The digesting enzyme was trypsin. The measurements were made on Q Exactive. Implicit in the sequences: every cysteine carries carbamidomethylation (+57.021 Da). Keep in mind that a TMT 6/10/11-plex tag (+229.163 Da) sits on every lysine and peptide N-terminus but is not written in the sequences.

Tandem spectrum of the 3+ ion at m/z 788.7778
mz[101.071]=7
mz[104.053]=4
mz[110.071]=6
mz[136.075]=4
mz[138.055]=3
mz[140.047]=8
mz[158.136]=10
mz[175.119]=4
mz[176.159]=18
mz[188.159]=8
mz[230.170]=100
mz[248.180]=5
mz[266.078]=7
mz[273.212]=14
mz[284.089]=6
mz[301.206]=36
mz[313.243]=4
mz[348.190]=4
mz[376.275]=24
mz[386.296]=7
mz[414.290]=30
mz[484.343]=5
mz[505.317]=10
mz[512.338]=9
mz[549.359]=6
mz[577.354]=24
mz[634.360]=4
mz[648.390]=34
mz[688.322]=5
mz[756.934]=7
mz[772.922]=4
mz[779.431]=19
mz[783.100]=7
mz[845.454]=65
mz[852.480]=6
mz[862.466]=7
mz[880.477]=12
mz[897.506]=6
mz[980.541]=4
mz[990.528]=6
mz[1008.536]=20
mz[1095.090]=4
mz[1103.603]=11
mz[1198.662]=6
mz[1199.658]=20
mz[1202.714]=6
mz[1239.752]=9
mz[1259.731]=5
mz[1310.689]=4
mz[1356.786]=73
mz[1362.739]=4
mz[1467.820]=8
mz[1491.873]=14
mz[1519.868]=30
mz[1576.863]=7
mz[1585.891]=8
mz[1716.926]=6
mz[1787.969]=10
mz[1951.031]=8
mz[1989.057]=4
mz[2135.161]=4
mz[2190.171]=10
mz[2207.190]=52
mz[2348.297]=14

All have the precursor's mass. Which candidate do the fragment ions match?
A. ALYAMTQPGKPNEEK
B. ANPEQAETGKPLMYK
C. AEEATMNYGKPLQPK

Chosen: A (ALYAMTQPGKPNEEK). b and y ions matched to peaks: 20 for A, 3 for B and 3 for C.

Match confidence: confident
Explained peaks: 101.071 [imm Q], 104.053 [imm M], 136.075 [imm Y], 230.170 [intact tag], 273.212 [a1], 301.206 [b1], 348.190 [int. LYA], 376.275 [y1], 386.296 [a2], 414.290 [b2], 505.317 [y2], 512.338 [int. PGK], 549.359 [a3], 577.354 [b3], 634.360 [y3], 648.390 [b4], 779.431 [b5], 783.100 [parent-NH3^3], 845.454 [y5], 852.480 [a6], 862.466 [b6-H2O], 880.477 [b6], 980.541 [a7], 990.528 [b7-H2O], 1008.536 [b7], 1202.714 [y6], 1259.731 [y7], 1356.786 [y8], 1467.820 [y9-NH3], 1491.873 [a10], 1519.868 [b10], 1585.891 [y10], 1716.926 [y11], 1787.969 [y12], 1951.031 [y13], 1989.057 [b14]